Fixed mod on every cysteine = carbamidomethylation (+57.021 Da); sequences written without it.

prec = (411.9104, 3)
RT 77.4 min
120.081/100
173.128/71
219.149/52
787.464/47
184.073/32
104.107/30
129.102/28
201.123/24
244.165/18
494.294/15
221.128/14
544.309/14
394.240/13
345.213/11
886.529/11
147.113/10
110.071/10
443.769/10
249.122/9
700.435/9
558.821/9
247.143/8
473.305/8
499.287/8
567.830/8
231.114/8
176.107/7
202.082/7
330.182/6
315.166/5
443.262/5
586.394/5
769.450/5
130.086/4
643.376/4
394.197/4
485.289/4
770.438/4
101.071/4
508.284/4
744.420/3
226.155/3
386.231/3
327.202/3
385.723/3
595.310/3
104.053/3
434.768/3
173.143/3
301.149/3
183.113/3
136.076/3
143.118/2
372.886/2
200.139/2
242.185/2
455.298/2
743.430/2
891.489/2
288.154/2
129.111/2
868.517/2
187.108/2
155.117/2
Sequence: VFTVSNIKTPK, 99%
Mods: none; Chemical formula: C57H96N14O16; Explained intensity: 85%; Bonds covered: 10 of 10; Protein match: Synaptic vesicle glycoprotein 2B (SV2B, Q7L1I2); Position in protein: 334-344; Protein's organism: Homo sapiens; Precursor neutral mass: 1232.709 Da; Stretches of unproven order: none
What each peak is:
Imm-F: 120.081
y1-H2O: 129.102
y1-NH3: 130.086
y1: 147.113
int(TV-CO): 173.128
int(TV-H2O): 183.113
int(SN-H2O): 184.073
int(VS): 187.108
int(TV): 201.123
int(SN): 202.082
a2: 219.149
int(FT-CO): 221.128
y2-H2O: 226.155
int(FT-H2O): 231.114
int(IK): 242.185
y2: 244.165
b2: 247.143
int(FT): 249.122
int(TVS): 288.154
int(VSN): 301.149
int(SNI): 315.166
y3-H2O: 327.202
b3-H2O: 330.182
y3: 345.213
y7-NH3++: 385.723
y7++: 394.240
y8-H2O++: 434.768
int(SNIK): 443.262
y8++: 443.769
y4-H2O: 455.298
y4: 473.305
y9-H2O++: 485.289
y9++: 494.294
b10++: 544.309
y10-H2O++: 558.821
y10++: 567.830
y5: 586.394
y6: 700.435
y7-H2O: 769.450
y7-NH3: 770.438
y7: 787.464
y8-H2O: 868.517
y8: 886.529

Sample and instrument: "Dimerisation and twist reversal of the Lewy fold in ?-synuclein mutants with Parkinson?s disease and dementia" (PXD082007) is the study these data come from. Species of origin: Homo sapiens. Sarkosyl-insoluble pellets dissolved in hexafluoroisopropanol, dried, reduced/alkylated in urea, digested with Lys-C then trypsin, desalted on C18/Poros R3 stage tips; label-free LC-MS/MS on Q Exactive Plus Orbitrap. Sample details: material: brain; extract: sarkosyl-insoluble fraction; method: label-free LC-MS/MS, Q Exactive Plus. Proteolytic enzyme: trypsin. Method used for fragmentation: HCD.